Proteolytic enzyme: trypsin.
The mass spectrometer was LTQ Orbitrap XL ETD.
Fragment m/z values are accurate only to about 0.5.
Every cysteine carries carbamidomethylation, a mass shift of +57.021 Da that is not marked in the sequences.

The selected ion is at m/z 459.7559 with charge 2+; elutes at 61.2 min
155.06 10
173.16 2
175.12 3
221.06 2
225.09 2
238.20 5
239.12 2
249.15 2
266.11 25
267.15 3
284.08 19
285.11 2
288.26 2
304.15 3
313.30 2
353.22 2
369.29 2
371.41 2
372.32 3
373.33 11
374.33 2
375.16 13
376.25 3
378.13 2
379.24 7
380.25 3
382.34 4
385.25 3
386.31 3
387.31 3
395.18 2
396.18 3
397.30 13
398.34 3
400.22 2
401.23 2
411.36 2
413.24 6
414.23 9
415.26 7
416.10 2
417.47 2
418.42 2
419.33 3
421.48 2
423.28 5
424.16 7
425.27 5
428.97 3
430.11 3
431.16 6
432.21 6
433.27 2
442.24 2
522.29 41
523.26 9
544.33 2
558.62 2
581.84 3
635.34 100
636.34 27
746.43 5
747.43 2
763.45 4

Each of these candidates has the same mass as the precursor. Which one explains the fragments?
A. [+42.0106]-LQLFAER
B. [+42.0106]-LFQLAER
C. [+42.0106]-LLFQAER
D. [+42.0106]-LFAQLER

Answer: A
Count of matched b and y ions: 10 for A, 7 for B, 7 for C and 6 for D.

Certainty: 0.85
Assignments: 175.12 [y1], 266.11 [b2-H2O], 284.08 [b2], 304.15 [y2], 369.29 [a3], 373.33 [y6-H2O 2+], 375.16 [y3], 376.25 [y3 M+1], 379.24 [b3-H2O], 397.30 [b3], 398.34 [b3 M+1], 522.29 [y4], 523.26 [y4 M+1], 544.33 [b4], 635.34 [y5], 636.34 [y5 M+1], 746.43 [y6-NH3], 747.43 [y6-NH3 M+1], 763.45 [y6]